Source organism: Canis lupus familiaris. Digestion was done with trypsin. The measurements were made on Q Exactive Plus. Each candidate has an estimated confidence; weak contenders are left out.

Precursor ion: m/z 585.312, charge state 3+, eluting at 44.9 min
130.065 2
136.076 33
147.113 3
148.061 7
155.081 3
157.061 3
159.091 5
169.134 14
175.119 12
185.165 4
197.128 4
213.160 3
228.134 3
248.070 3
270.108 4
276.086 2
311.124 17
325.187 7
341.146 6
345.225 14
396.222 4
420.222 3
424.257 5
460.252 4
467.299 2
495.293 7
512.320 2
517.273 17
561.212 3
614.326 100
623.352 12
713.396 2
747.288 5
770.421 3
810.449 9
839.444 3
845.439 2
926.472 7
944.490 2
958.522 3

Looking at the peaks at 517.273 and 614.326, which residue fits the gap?
Observed 97.053, residue mass 97.053, matched to proline (P).

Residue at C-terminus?
R, that is, arginine.

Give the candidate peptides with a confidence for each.
APLNVQFSSPVPGDAVR (confidence 0.99)

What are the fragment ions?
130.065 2 ?
136.076 33 ?
147.113 3 ?
148.061 7 ?
155.081 3 internal PG
157.061 3 ?
159.091 5 ?
169.134 14 internal PV-CO
175.119 12 y1
185.165 4 ?
197.128 4 internal PV
213.160 3 ?
228.134 3 internal LN
248.070 3 ?
270.108 4 internal PGD
276.086 2 ?
311.124 17 ?
325.187 7 internal PLN
341.146 6 internal PGDA
345.225 14 y3
396.222 4 b4
420.222 3 ?
424.257 5 internal PLNV
460.252 4 y4
467.299 2 a5
495.293 7 b5
512.320 2 ?
517.273 17 y5
561.212 3 ?
614.326 100 y6
623.352 12 b6
713.396 2 y7
747.288 5 ?
770.421 3 b7
810.449 9 y8
839.444 3 b8-H2O
845.439 2 ?
926.472 7 b9-H2O
944.490 2 b9
958.522 3 ?

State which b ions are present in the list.
b4, b5, b6, b7 and b9.

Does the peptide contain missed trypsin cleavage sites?
None present.

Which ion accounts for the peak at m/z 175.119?
The peak at m/z 175.119 is y1: the last residue (R), charge 1+.